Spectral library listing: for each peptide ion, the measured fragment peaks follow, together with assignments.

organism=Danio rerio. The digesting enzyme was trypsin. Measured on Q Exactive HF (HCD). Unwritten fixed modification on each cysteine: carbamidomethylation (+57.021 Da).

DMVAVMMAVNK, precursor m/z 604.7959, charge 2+
143.1184 [8] VA-CO internal
147.1132 [6] y1
161.7692 [4]
171.0763 [31]
171.1127 [14] VA internal
186.0971 [4]
219.0799 [92] a2
226.1187 [5]
228.9467 [5]
231.1167 [5] MV internal
244.1288 [6] y2-NH3
247.0750 [100] b2
261.1286 [4]
261.1548 [27] y2
286.1381 [4]
299.8403 [4]
301.1222 [4]
302.1529 [6] MVA internal
303.9696 [16]
304.0131 [12]
334.1256 [8] MMA internal
346.1434 [45] b3
360.2249 [14] y3
401.2190 [5] MVAV internal
405.1987 [5]
417.1806 [32] b4
431.2603 [13] y4
433.1935 [8] AVMM internal
456.2728 [5]
504.2332 [9]
504.3055 [14]
516.2443 [5] b5
562.3038 [22] y5
586.3164 [6]
587.3105 [5]
625.5926 [5]
647.2979 [5] b6
689.8176 [8]
689.9529 [9]
693.3445 [51] y6
702.3754 [5]
758.4727 [5]
792.4114 [51] y7
863.4463 [77] y8
962.5169 [27] y9
963.5067 [6]
Confidence in the match: confident, 99%

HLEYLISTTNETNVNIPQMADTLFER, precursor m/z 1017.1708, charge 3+
159.0912 [3]
175.1192 [6] y1
185.1658 [4]
200.1040 [4]
201.1243 [3] IS internal
213.1605 [4]
214.1207 [4] NV internal
223.1564 [3] a2
226.1187 [10] y3++
232.1414 [3]
244.0906 [2] NE internal
251.1504 [5] b2
303.9641 [3]
304.0063 [7]
304.1615 [2] y2
330.1673 [2] DTL internal
357.1564 [2] PQM internal
362.1843 [2] b3-H2O
380.1935 [3] b3
451.2317 [5] y3
543.2559 [4] b4
576.2717 [2]
595.7796 [4] y10-NH3++
604.2919 [29] y10++
628.3394 [3]
651.3217 [4] b11++
656.3407 [14] b5
660.8364 [3] y11++
665.3618 [8] y5
690.3168 [4]
690.7183 [4]
697.3721 [2]
748.3314 [2]
749.8605 [2] b13-H2O++
750.3653 [2] b13-NH3++
758.4132 [2]
769.4243 [28] b6
774.3681 [2]
780.3906 [5] y6
781.3829 [2]
790.3789 [3]
799.8937 [2] b14-NH3++
804.3531 [5]
808.4030 [12] b14++
822.3791 [6]
838.4432 [2] b7-H2O
844.4870 [3]
851.4244 [10] y7
856.4569 [6] b7
857.4388 [4]
873.4506 [3]
873.9176 [3]
874.4537 [3]
875.4739 [3]
888.4299 [2]
903.4378 [4]
904.4507 [5]
913.4600 [3] b16-NH3++
914.4438 [2]
921.4803 [3]
921.9701 [11] b16++
932.4885 [4]
935.4655 [3]
950.0341 [2]
957.4990 [3] b8
959.4861 [3]
961.4471 [2]
973.4689 [2]
977.4791 [4]
982.4618 [10] y8
984.5438 [26]
985.0396 [35]
987.5366 [4]
1008.0259 [5]
1011.1672 [3] prec-H2O+++
1040.5381 [3] b9-H2O
1045.5858 [4]
1057.4998 [3]
1074.5507 [5]
1075.5691 [4]
1093.5334 [2]
1110.5426 [3]
1172.5752 [3]
1207.5792 [100] y10
1209.6057 [10]
1210.1378 [7]
1259.6012 [5]
1260.1603 [6]
1301.6497 [5] b11
1320.6644 [7] y11
1402.6957 [5] b12
1424.7510 [6]
1425.2190 [2]
1434.7131 [15] y12
1516.7236 [5] b13
1533.7671 [3] y13
1615.8010 [4] b14
1729.8256 [5] b15
1730.8690 [3] y15-H2O
1842.9342 [9] b16
Confidence in the match: confident, 99%